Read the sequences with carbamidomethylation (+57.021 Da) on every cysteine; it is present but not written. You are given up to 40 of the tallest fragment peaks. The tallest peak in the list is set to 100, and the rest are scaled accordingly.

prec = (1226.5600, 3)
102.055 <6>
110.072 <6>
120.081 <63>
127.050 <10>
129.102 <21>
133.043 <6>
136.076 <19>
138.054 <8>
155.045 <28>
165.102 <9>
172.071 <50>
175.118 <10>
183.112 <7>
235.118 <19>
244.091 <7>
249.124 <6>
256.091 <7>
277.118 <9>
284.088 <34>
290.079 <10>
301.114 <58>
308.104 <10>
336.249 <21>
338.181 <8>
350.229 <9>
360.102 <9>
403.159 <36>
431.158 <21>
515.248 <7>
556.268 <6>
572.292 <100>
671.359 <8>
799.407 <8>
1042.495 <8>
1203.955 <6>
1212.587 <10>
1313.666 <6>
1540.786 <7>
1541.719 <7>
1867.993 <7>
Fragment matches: y1 +R at 175.12, y2 +Y at 338.18, y4 +PH at 572.29, y5 +V at 671.36, y6 +Q at 799.41, y8 +NE at 1042.50, y11 +TGL at 1313.67, y13 +NL at 1540.79, y25^2+ at 1541.72, b2 +GN at 172.07, b3 +E at 301.11, b2-17 at 155.05, b3-17 at 284.09, b4-17 at 431.16, int PH at 235.12, int NE at 244.09, int EF-28 at 249.12, int EF at 277.12, int CE at 290.08, int FC at 308.10, int DED at 360.10, imm. E at 102.06, imm. H at 110.07, imm. F at 120.08, imm. C(cam) at 133.04, imm. Y at 136.08
Peptide candidates:
1. GNEFFCEVDEDYIQDKFNLTGLNEQVPHYR as its M+1 isotope - fairly confident, 90%
Mods: only the fixed ones | Monoisotopic mass: 3675.6576 Da | Backbone bonds with an ion: 11 of 29 | Protein's organism: Homo sapiens | Precursor neutral mass: 3676.658 Da (M+1 peak)

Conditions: Sample species: Homo sapiens. Sample details: strain: HUVEC (primary human umbilical vein endothelial cells); material: endothelial cells; treatment: interleukin 1-beta; extract: cytoplasmic fraction; method: Q Exactive, data-dependent acquisition, label-free. The proteins underwent trypsin digestion. The peptide ions were fragmented by HCD.